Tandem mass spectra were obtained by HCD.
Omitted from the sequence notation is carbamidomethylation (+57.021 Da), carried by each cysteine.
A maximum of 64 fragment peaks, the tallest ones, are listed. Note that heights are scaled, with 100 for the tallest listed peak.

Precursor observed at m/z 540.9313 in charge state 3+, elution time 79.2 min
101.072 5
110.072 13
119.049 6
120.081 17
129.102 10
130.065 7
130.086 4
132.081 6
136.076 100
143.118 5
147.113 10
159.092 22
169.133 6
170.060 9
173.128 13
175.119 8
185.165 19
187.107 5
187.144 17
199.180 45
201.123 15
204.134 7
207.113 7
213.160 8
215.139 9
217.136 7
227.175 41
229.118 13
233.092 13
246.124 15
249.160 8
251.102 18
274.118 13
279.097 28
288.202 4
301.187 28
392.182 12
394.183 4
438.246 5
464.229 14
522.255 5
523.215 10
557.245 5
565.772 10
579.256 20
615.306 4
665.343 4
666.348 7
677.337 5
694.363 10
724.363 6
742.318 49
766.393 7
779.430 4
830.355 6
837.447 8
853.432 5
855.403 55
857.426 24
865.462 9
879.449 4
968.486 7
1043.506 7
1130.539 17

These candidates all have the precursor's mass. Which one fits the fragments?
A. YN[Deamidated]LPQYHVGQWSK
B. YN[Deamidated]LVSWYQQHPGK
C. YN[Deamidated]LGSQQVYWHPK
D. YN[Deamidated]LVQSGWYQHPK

B

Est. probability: 99%
Peaks accounted for: 101.072 is imm Q | 110.072 is imm H | 129.102 is y1-18 | 130.086 is y1-17 | 136.076 is imm Y | 147.113 is y1 | 159.092 is imm W | 187.107 is y2-17 | 204.134 is y2 | 251.102 is a2 | 279.097 is b2 | 301.187 is y3 | 392.182 is b3 | 394.183 is int(QQH) | 438.246 is y4 | 522.255 is y8^2 | 557.245 is int(YQQH) | 565.772 is y9^2 | 615.306 is y10^2 | 677.337 is y6-17 | 694.363 is y6 | 857.426 is y7 | 1043.506 is y8 | 1130.539 is y9